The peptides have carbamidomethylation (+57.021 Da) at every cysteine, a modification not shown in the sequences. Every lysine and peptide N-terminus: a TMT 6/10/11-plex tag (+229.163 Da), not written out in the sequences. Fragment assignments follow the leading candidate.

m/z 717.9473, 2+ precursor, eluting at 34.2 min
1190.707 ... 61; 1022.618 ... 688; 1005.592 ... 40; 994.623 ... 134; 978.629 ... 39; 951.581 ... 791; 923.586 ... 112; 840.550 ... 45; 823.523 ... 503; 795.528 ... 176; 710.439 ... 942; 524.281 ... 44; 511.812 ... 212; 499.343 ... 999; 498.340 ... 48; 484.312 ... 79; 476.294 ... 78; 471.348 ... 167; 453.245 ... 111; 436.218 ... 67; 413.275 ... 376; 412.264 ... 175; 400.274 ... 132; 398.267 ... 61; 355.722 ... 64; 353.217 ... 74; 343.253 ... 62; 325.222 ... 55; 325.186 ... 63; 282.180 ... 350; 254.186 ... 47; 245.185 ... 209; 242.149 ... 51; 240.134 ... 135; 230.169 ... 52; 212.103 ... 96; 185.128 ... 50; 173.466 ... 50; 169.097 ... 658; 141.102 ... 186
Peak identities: 245.185 y2 +LL; 413.275 y4 +PA; 484.312 y5 +A; 343.253 b1 +I; 400.274 b2 +G; 499.343 b3 +V; 710.439 b5 +PN; 823.523 b6 +I; 951.581 b7 +Q; 1022.618 b8 +A; 1190.707 b10 +PA; 1005.592 b8-NH3; 471.348 a3; 795.528 a6; 923.586 a7; 994.623 a8; 141.102 int AP-CO; 169.097 int AP; 185.128 int AL; 212.103 int PN; 240.134 int APA; 242.149 int IQ; 282.180 int PAL; 325.186 int PNI; 353.217 int APAL; 453.245 int PNIQ; 524.281 int PNIQA; 230.169 whole tag
Best match: IGVPNIQAPALL
Confidence: 0.99
Chemical formula: C64[13C]4H116N15[15N]O17
Theoretical neutral mass: 1433.8809 Da
Error: -0.6 ppm
Matched intensity: 89%
Bonds covered: 8 of 11
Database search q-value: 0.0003
Source protein: Acyl-coenzyme A diphosphatase SCS3 (SCS3, G0S3N1)
Organism: Chaetomium thermophilum
Residues the ladder does not order: P4-N5, P9-A10

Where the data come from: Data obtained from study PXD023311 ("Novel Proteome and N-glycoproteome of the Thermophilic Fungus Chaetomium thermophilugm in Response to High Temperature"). This one is from Thermochaetoides thermophila. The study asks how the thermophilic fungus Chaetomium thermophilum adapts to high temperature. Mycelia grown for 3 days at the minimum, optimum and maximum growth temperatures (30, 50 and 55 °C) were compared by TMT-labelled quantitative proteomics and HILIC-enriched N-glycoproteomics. Conditions of this sample: strain: CGMCC 3.17990; material: mycelium; medium: CCM medium; time: 3 days growth; temperature: 30, 50 and 55 °C mixed in one TMT set; fraction: 4. Proteolytic enzyme: trypsin. Instrument and fragmentation method: Q Exactive Plus, HCD.